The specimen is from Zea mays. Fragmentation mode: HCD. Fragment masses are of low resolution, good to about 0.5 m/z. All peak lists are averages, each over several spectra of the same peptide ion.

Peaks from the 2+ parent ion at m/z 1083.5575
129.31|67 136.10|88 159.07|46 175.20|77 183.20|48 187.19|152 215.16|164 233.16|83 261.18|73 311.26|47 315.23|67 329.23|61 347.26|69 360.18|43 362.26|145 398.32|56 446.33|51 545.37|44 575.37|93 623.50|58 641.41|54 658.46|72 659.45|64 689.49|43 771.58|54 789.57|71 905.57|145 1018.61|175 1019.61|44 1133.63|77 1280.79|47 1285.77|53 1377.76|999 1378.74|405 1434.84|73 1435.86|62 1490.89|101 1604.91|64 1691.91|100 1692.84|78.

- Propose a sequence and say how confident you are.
  - TIFISNLPFDISNEEVTAR, very strong

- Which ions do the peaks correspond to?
  1377.76: y12
1378.74: y12 iso1
1018.61: y9
215.16: b2
187.19: a2
362.26: b3
905.57: y8
1490.89: y13
1691.91: y15
575.37: y5
1692.84: y15 iso1
1133.63: y10
175.20: y1
1434.84: a13
658.46: b6-H2O
789.57: b7
347.26: y3
1604.91: y14
329.23: y3-H2O
771.58: b7-H2O
446.33: y4
1280.79: y11
1019.61: y9 iso1
545.37: b5-NH3
689.49: y12++

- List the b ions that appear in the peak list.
  b2, b3 and b7.

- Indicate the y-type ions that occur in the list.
  y1, y3, y4, y5, y8, y9, y10, y11, y12, y13, y14 and y15.

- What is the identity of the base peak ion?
  m/z: 1377.76 | Ion: y12 | Description: the last 12 residues (PFDISNEEVTAR), charge 1+

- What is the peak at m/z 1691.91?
  m/z 1691.91 is due to y15, that is, the last 15 residues (SNLPFDISNEEVTAR), charge 1+.